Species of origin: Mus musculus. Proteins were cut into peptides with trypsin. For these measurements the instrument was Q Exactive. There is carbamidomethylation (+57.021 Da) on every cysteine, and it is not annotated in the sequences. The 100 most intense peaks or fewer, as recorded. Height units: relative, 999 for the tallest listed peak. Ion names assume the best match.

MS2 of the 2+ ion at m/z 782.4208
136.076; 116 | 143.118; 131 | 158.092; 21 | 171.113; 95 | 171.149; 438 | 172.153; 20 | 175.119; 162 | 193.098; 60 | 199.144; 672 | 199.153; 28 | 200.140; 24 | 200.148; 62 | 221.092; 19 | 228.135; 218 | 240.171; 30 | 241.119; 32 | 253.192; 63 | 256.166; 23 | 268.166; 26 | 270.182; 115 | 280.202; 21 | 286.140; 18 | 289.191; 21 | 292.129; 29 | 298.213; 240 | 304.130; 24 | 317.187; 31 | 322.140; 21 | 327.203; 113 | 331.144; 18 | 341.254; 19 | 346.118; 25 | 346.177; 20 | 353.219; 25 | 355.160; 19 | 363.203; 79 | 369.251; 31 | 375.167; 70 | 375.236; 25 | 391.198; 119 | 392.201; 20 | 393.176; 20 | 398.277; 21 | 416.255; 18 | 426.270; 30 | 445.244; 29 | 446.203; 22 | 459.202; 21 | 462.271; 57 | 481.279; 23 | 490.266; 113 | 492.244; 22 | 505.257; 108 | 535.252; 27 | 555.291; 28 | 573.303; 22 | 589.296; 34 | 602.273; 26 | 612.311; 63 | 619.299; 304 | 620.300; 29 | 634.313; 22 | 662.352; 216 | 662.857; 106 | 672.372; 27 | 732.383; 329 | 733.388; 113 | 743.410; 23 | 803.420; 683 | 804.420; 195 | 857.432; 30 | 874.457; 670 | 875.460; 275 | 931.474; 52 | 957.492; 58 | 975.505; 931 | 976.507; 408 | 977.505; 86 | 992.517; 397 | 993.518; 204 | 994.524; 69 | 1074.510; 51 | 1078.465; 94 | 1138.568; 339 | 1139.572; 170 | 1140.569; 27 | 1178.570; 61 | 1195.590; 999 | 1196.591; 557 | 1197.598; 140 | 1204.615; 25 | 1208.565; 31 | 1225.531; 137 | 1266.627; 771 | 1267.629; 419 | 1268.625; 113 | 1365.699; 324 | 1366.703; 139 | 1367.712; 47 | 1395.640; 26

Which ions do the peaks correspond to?
| m/z | ion |
|---|---|
| 175.119 | y1 +R |
| 505.257 | y4 +CAV |
| 619.299 | y5 +N |
| 732.383 | y6 +L |
| 803.420 | y7 +A |
| 874.457 | y8 +A |
| 975.505 | y9 +T |
| 1138.568 | y10 +Y |
| 1195.590 | y11 +G |
| 1266.627 | y12 +A |
| 1365.699 | y13 +V |
| 199.144 | b2 +VV |
| 298.213 | b3 +V |
| 369.251 | b4 +A |
| 426.270 | b5 +G |
| 158.092 | y1-17 |
| 602.273 | y5-17 |
| 857.432 | y8-17 |
| 957.492 | y9-18 |
| 1178.570 | y11-17 |
| 589.296 | y11-18^2+ |
| 280.202 | b3-18 |
| 672.372 | b7-18 |
| 743.410 | b8-18 |
| 171.149 | a2 |
| 341.254 | a4 |
| 398.277 | a5 |
| 143.118 | int. VA-28 |
| 171.113 | int. VA |
| 193.098 | int. GY-28 |
| 200.140 | int. LN-28 |
| 221.092 | int. GY |
| 228.135 | int. LN |
| 256.166 | int. AAL |
| 270.182 | int. VVA |
| 292.129 | int. AGY |
| 304.130 | int. GYT-18 |
| 322.140 | int. GYT |
| 327.203 | int. VVAG |
| 331.144 | int. CAV |
| 346.118 | int. NCA |
| 391.198 | int. VAGY |
| 393.176 | int. AGYT |
| 459.202 | int. ALNC |
| 136.076 | immonium Y |
| 172.153 | a2 13C |
| 200.148 | b2 13C |
| 392.201 | int. VAGY 13C |
| 620.300 | y5 13C |
| 733.388 | y6 13C |
| 804.420 | y7 13C |
| 875.460 | y8 13C |
| 976.507 | y9 13C |
| 977.505 | y9 13C2 |
| 1139.572 | y10 13C |
| 1140.569 | y10 13C2 |
| 1196.591 | y11 13C |
| 1197.598 | y11 13C2 |
| 1267.629 | y12 13C |
| 1268.625 | y12 13C2 |
| 1366.703 | y13 13C |
| 1367.712 | y13 13C2 |

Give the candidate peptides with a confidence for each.
  VVVAGYTAALNCAVR - 0.99

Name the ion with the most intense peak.
The peak at m/z 1195.590 is assigned to y11, which represents the last 11 residues (GYTAALNCAVR), charge 1+.

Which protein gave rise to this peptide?
Myosin-binding protein C, fast-type (Mybpc2, Q5XKE0), residues 1053 to 1067.

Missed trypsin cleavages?
Zero.

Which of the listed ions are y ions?
y1, y4, y5, y6, y7, y8, y9, y10, y11, y12 and y13.